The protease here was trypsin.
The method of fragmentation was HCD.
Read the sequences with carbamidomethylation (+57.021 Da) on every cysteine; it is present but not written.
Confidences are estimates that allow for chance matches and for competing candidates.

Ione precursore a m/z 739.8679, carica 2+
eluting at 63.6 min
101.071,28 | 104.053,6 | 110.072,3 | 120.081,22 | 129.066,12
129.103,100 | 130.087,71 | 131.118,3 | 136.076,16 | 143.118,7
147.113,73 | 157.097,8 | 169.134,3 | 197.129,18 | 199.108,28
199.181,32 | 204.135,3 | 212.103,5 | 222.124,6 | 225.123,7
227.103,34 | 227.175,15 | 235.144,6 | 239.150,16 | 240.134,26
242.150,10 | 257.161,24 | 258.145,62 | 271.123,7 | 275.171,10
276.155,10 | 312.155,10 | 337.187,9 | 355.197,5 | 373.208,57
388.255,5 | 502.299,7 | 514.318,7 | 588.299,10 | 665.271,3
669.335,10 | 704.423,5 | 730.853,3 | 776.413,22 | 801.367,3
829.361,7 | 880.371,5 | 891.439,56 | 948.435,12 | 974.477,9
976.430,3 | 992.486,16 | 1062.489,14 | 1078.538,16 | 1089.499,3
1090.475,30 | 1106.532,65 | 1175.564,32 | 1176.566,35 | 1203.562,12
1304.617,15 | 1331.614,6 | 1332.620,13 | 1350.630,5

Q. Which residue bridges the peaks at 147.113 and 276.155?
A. Delta = 129.042; match: glutamate (E) (residue mass 129.043).

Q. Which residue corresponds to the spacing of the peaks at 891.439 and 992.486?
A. Here the gap is 101.047, a match for threonine (T) with its residue mass of 101.048.

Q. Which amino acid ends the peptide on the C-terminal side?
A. K (lysine).

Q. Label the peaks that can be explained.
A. 147.113 -> y1; 276.155 -> y2; 373.208 -> y3; 588.299 -> y5; 227.175 -> b2; 514.318 -> b4; 776.413 -> b6; 891.439 -> b7; 992.486 -> b8; 1106.532 -> b9; 1332.620 -> b11; 129.103 -> y1-H2O; 130.087 -> y1-NH3; 258.145 -> y2-H2O; 355.197 -> y3-H2O; 974.477 -> b8-H2O; 1089.499 -> b9-NH3; 199.181 -> a2; 1078.538 -> a9; 199.108 -> int. PE-CO; 212.103 -> int. NP; 227.103 -> int. PE; 104.053 -> M immonium; 120.081 -> F immonium

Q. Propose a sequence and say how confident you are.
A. LIMRFDDTNPEK
Confidence in the match: 0.99

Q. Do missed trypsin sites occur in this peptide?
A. Cleavage was missed after R4, for a total of 1.